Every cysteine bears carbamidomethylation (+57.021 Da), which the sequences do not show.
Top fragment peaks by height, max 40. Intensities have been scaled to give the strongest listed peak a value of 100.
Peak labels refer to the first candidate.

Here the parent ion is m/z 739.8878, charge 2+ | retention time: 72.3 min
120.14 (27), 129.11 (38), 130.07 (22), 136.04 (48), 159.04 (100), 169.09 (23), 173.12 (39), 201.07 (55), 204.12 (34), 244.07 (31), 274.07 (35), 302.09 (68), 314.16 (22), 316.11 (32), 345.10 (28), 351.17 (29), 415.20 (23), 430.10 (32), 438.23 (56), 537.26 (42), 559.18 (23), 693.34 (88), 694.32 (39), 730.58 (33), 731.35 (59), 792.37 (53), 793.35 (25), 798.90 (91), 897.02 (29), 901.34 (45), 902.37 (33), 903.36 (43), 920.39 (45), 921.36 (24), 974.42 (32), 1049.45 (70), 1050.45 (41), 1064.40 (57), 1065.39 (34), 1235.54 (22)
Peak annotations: 159.04 -> imm. W; 693.34 -> y7; 1049.45 -> y10; 438.23 -> y4; 792.37 -> y8; 920.39 -> y9; 537.26 -> y5; 1050.45 -> y10 M+1; 694.32 -> y7 M+1; 129.11 -> y1-H2O; 204.12 -> y2; 730.58 -> prec-H2O++; 430.10 -> b4; 244.07 -> b3; 351.17 -> y3; 120.14 -> imm. F; 793.35 -> y8 M+1; 921.36 -> y9 M+1; 559.18 -> b5; 1235.54 -> y11
Sequence: SGVWEQVGVVSFGK
Confidence in the match: confident
PTMs: none; Formula: C68H103N17O20; Theoretical neutral mass: 1477.7565 Da; Mass error: +3.1 ppm; Bonds covered: 9 of 13; Source protein: Peptidase S1 domain-containing protein (A0A913YTK2); Protein's organism: Exaiptasia diaphana; Neutral mass: 1477.761 Da

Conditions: Sample origin: Exaiptasia diaphana. Recorded for this sample: material: host tissue fraction (symbionts removed). The digestion used trypsin. Spectra were recorded on Orbitrap Fusion Lumos using HCD fragmentation. Fragment m/z values are accurate only to about 0.5.